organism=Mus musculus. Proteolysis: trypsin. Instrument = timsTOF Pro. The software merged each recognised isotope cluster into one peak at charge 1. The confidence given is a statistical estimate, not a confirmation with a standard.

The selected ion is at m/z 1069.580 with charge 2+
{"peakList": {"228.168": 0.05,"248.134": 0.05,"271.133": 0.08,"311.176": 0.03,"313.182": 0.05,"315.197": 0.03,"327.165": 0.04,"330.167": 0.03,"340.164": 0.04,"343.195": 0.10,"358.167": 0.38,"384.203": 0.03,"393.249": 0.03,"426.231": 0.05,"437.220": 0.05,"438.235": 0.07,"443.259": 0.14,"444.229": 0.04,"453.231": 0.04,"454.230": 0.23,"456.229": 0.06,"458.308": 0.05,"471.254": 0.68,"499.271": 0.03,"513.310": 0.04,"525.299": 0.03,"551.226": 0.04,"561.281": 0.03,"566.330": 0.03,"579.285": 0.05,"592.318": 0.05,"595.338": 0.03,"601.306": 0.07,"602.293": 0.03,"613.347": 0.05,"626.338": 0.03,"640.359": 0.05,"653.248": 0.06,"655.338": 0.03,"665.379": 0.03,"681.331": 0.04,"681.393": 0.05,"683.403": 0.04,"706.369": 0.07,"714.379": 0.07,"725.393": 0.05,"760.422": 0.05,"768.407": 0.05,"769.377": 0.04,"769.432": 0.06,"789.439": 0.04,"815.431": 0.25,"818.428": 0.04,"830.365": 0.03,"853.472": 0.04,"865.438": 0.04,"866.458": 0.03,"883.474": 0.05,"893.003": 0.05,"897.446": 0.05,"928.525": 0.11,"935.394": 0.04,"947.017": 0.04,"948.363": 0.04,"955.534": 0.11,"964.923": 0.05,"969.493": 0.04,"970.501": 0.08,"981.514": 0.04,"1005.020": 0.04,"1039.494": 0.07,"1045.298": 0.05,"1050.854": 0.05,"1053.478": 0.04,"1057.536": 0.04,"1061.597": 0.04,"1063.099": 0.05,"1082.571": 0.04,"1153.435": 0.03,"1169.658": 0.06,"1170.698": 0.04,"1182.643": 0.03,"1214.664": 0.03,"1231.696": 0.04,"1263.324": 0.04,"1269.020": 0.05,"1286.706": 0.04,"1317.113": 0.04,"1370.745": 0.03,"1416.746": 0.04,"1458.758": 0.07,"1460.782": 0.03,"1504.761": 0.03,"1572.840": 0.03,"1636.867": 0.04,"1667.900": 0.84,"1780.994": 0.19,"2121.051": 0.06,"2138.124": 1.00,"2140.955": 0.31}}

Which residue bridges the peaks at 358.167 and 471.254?
They sit 113.087 apart, and that matches leucine or isoleucine (L/I) (residue mass 113.084).

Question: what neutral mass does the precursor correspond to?
2137.145 Da, the result of (m/z minus 1.00728) times 2.

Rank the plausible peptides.
1) SAAQLPLSNSLQLTLYQYK (prob. 99%)

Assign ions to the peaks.
340.164 b4-H2O; 343.195 internal QLT; 358.167 b4; 438.235 y3; 443.259 a5; 454.230 b5-NH3; 471.254 b5; 601.306 y4; 681.393 b7; 714.379 y5; 815.431 y6; 865.438 b9-NH3; 928.525 y7; 969.493 b10; 1082.571 b11; 1169.658 y9; 1370.745 y11; 1667.900 y14; 1780.994 y15

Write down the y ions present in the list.
y3, y4, y5, y6, y7, y9, y11, y14 and y15.

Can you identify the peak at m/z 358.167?
m/z 358.167 is b4: the first 4 residues (SAAQ), charge 1+.

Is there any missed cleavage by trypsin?
No.

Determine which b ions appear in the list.
b4, b5, b7, b10 and b11.